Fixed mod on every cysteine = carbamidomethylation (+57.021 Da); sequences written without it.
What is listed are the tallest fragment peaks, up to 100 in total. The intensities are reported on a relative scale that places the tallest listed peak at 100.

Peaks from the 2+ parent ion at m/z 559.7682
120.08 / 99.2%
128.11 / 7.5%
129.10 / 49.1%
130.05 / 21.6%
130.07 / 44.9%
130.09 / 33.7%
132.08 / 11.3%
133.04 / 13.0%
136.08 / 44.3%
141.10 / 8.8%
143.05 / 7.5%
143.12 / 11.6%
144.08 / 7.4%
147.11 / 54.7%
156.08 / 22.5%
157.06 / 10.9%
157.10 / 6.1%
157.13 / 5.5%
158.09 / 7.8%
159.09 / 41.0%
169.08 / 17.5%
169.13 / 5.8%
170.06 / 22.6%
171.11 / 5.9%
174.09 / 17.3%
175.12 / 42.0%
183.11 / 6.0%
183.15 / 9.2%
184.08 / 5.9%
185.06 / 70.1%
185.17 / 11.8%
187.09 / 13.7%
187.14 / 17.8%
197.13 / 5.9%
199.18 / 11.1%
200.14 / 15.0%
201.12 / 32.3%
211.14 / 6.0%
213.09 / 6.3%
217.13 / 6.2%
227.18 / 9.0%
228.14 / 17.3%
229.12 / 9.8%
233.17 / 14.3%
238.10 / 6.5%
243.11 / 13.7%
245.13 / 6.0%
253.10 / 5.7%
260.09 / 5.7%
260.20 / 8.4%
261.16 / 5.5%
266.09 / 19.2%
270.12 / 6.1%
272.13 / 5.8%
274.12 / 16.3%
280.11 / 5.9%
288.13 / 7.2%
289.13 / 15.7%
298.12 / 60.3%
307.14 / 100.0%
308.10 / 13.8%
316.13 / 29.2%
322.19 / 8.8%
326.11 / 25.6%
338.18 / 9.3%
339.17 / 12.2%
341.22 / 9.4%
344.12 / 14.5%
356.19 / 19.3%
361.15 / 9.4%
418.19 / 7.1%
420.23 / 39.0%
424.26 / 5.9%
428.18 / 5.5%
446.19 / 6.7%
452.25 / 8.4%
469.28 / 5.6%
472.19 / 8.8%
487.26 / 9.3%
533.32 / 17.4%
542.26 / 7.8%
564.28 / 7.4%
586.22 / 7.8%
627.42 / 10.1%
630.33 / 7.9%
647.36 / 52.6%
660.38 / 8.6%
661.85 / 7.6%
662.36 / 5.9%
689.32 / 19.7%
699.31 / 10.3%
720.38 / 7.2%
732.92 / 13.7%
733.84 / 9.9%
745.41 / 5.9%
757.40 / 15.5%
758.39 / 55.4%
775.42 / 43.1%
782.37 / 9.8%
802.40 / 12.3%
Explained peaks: y1+ = 147.11; y2+ = 307.14; y3+ = 420.23; y4+ = 533.32; y5+ = 647.36; y6+ = 775.42; b2+ = 344.12; b3+ = 472.19; b4+ = 586.22; b5+ = 699.31; y1-H2O+ = 129.10; y1-NH3+ = 130.09; y2-H2O+ = 289.13; y5-NH3+ = 630.33; y6-NH3+ = 758.39; b2-H2O+ = 326.11; a1+ = 130.05; a2+ = 316.13; int(NLL) = 341.22; int(QNL) = 356.19; imm(C(cam)) = 133.04; imm(W) = 159.09
Proposed sequence: (ac)-DWQNLLCK, 0.80
Measured neutral mass: 1117.522 Da

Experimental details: Taxon: Bombyx mori. Recorded for this sample: material: whole animal; time: pupa, day 3 post-pupation; stage: pupa. The protease here was trypsin. Instrument: Orbitrap Exploris 480 (fragmentation by HCD).